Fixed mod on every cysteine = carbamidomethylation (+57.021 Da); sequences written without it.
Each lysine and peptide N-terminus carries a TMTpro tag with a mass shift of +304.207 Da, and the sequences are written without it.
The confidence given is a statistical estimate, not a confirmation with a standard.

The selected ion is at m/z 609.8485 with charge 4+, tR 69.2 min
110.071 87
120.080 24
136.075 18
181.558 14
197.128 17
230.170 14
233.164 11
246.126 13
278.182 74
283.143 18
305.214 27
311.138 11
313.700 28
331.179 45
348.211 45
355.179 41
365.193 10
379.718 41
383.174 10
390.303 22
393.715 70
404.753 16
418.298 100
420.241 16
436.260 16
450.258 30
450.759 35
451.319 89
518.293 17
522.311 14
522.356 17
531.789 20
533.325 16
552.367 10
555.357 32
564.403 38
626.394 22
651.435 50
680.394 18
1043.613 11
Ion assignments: y1 451.32; y2 564.40; y3 651.44; y7 1043.61; y7^2 522.31; b1 418.30; b2 555.36; b2^2 278.18; b3 626.39; b3^2 313.70; b4^2 393.72; b5^2 450.26; b6^2 531.79; a1 390.30; internal YF-CO 283.14; internal YF 311.14; imm(H) 110.07; imm(F) 120.08; imm(Y) 136.08; cleaved tag 305.21
Peptide: IHACLYFIAPTGHSLK
Certainty: 99%
Chemical formula: C101[13C]14H180N24[15N]4O27S
Calculated mass: 2435.3645 Da
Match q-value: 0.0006
Source protein: Septin-11 (SEPTIN11, Q9NVA2)
Organism: Homo sapiens
Order not fixed by the main ion series: F7-A9, P10-H13

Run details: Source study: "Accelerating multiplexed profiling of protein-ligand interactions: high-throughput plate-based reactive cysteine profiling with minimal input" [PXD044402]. The analysed material came from Homo sapiens. Protein digestion was performed with trypsin. Which instrument and fragmentation? Orbitrap Eclipse and HCD.